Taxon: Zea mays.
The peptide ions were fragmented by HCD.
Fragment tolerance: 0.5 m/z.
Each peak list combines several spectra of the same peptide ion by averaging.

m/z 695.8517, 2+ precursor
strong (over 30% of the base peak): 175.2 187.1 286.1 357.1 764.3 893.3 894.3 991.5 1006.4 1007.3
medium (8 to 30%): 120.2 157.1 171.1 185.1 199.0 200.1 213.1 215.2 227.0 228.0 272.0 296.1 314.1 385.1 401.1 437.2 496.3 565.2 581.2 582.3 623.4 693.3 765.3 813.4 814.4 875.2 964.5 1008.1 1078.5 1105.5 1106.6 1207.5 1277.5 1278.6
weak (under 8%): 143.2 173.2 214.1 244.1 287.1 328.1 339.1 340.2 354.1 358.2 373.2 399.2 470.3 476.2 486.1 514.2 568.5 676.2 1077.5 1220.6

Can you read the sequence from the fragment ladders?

The precursor appears at m/z 695.8517 with charge 2+; its neutral mass is 1389.689 Da.

Starting from water plus a proton (19.018), the y series reads from the C-terminus:
y1 175.2: +156.2 = R
y3 437.2: +262.0 = possibly D + F, or D + M(+15.99), or M + M, or V + Y (order not shown)
y4 565.2: +128.0 = K/Q
y5 693.3: +128.1 = K/Q
y6 764.3: +71.0 = A
y7 893.3: +129.0 = E
y8 1006.4: +113.1 = L/I
y9 1105.5: +99.1 = V
y10 1220.6: +115.1 = D
y11 1277.5: +56.9 = G
Taking the last y ion from MH+ leaves 113.2 = L/I

b series from the N-terminal end, starting value H+ (1.007):
b2 171.1: +170.1 = possibly A + V, or G + L/I (order not shown)
b3 286.1: +115.0 = D
b4 385.1: +99.0 = V

So far the sequence reads LGDVLEA(K/Q)(K/Q)[gap 262.0]R, with masses in place of the unread parts. Each L may be isoleucine.

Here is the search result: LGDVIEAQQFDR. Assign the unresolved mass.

The gap of 262.0 is FD, calculated 262.095.
Its calculated mass is 1389.689 Da, and the precursor gives 1389.689.

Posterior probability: 0.99
Marked peaks: 120.2 is Imm-F, 143.2 is a2, 157.1 is y1-H2O, 171.1 is b2, 175.2 is y1, 286.1 is b3, 357.1 is a4, 385.1 is b4, 437.2 is y3, 470.3 is a5, 565.2 is y4, 676.2 is y5-NH3, 693.3 is y5, 764.3 is y6, 765.3 is y6 isotope, 893.3 is y7, 894.3 is y7 isotope, 1006.4 is y8, 1007.3 is y8 isotope, 1105.5 is y9, 1106.6 is y9 isotope, 1220.6 is y10, 1277.5 is y11, 1278.6 is y11 isotope